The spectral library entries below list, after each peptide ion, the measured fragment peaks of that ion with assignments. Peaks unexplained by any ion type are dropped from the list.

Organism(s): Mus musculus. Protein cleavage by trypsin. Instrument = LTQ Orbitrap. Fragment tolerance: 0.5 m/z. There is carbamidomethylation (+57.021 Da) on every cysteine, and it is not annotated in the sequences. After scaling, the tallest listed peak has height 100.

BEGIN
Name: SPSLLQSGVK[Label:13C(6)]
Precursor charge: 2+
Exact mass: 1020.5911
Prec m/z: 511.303
mz & relative abundance & label \\
185.22 & 13.0 & b2 \\
367.24 & 14.1 & b4-H2O \\
385.15 & 8.3 & b4 \\
396.18 & 8.8 & y4 \\
419.28 & 8.3 & y8(2+) \\
467.91 & 25.8 & y9(2+) \\
480.47 & 18.4 & b5-H2O \\
498.36 & 26.8 & b5 \\
502.49 & 100.0 & precursor-H2O(2+) \\
524.31 & 16.4 & y5 \\
626.34 & 6.0 & b6 \\
637.36 & 51.7 & y6 \\
750.39 & 10.0 & y7 \\
837.62 & 22.7 & y8 \\
869.36 & 5.0 & b9 \\
END
Assignment confidence: secure

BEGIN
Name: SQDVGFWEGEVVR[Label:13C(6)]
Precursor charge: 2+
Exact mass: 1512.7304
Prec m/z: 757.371
mz & relative abundance & label \\
262.28 & 5.5 & y2-H2O \\
314.07 & 3.9 & b3-NH3 \\
331.13 & 14.1 & b3 \\
379.26 & 11.6 & y3 \\
430.22 & 13.8 & b4 \\
487.28 & 4.1 & b5 \\
508.44 & 5.6 & y4 \\
565.44 & 27.5 & y5 \\
616.33 & 7.2 & b6-H2O \\
634.26 & 15.2 & b6 \\
649.95 & 3.6 & y11(2+) \\
694.53 & 27.4 & y6 \\
748.59 & 49.5 & precursor-H2O(2+) \\
802.41 & 4.5 & b7-H2O \\
820.25 & 9.7 & b7 \\
880.44 & 54.9 & y7 \\
881.62 & 7.2 & y7 13C \\
931.44 & 4.3 & b8-H2O \\
949.35 & 13.4 & b8 \\
1027.48 & 21.8 & y8 \\
1028.48 & 3.7 & y8 13C \\
1084.53 & 100.0 & y9 \\
1085.59 & 17.7 & y9 13C \\
1135.49 & 8.9 & b10 \\
1183.67 & 16.0 & y10 \\
1234.56 & 11.1 & b11 \\
1235.55 & 3.7 & b11 13C \\
1298.62 & 35.9 & y11 \\
1299.66 & 6.2 & y11 13C \\
1333.49 & 11.8 & b12 \\
END
Assignment confidence: secure

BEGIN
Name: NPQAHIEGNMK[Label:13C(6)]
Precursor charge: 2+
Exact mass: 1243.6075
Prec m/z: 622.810
mz & relative abundance & label \\
322.04 & 17.4 & b3-H2O \\
381.18 & 3.8 & y3-NH3 \\
411.23 & 5.8 & b4 \\
455.34 & 21.6 & y4 \\
508.48 & 60.5 & y9-H2O(2+) \\
517.23 & 12.2 & y9(2+) \\
548.27 & 9.3 & b5 \\
565.80 & 100.0 & y10(2+) \\
613.63 & 97.3 & precursor-H2O(2+) \\
661.40 & 8.6 & b6 \\
697.32 & 12.6 & y6 \\
698.23 & 6.0 & y6 13C \\
790.34 & 17.5 & b7 \\
791.37 & 4.1 & b7 13C \\
834.41 & 40.1 & y7 \\
835.29 & 12.6 & y7 13C \\
847.47 & 3.8 & b8 \\
905.28 & 42.6 & y8 \\
906.27 & 14.8 & y8 13C \\
961.35 & 3.3 & b9 \\
1075.39 & 5.7 & b10-NH3 \\
1092.32 & 8.6 & b10 \\
1093.47 & 5.0 & b10 13C \\
END
Assignment confidence: secure